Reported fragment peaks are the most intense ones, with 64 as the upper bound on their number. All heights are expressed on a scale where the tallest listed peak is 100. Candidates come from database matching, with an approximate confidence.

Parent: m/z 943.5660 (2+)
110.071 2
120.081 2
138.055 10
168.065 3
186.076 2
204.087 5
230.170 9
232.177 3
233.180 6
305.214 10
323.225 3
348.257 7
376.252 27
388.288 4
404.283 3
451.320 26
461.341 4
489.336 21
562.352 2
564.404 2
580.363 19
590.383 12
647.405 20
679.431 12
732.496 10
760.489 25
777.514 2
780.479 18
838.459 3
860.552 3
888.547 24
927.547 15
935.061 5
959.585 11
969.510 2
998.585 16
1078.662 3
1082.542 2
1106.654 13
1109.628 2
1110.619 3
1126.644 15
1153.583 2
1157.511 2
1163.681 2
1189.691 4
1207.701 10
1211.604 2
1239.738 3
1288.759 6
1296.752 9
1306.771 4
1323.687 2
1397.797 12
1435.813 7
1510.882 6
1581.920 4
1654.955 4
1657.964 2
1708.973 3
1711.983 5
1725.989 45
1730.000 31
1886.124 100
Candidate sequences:
  [TMTpro]-AITGIQAFTVEK[TMTpro]	very high, 99%
Mods: a TMTpro tag on the N-terminus and a TMTpro tag on K12; Elemental formula: C74[13C]14H146N16[15N]4O24; Calculated monoisotopic mass: 1885.1170 Da; Precursor error: +0.2 ppm; Backbone bonds with an ion: 11 of 11; Protein match: Glutaryl-CoA dehydrogenase, mitochondrial (Gcdh, A6IY64); Protein positions: 436-447; Protein's organism: Rattus norvegicus
Identified fragments: y1 (451.320); y2 (580.363); y3 (679.431); y4 (780.479); y5 (927.547); y6 (998.585); y7 (1126.644); y8 (1239.738); y9 (1296.752); y10 (1397.797); y11 (1510.882); b1 (376.252); b2 (489.336); b3 (590.383); b4 (647.405); b5 (760.489); b6 (888.547); b7 (959.585); b8 (1106.654); b9 (1207.701); b10 (1306.771); b11 (1435.813); y2-H2O (562.352); b9-H2O (1189.691); b10-H2O (1288.759); a1 (348.257); a2 (461.341); a5 (732.496); a6 (860.552); a8 (1078.662); p-NH3^2 (935.061); p (1886.124); Imm-F (120.081); intact tag (305.214)

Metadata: The sample analysed here came from Rattus norvegicus. Sample conditions: material: hippocampus; time: aged (70 weeks old at start); tmt mix: ethanol gavage and water gavage rats; fraction: 13. For digestion, trypsin was used. Spectra were acquired on Q Exactive HF.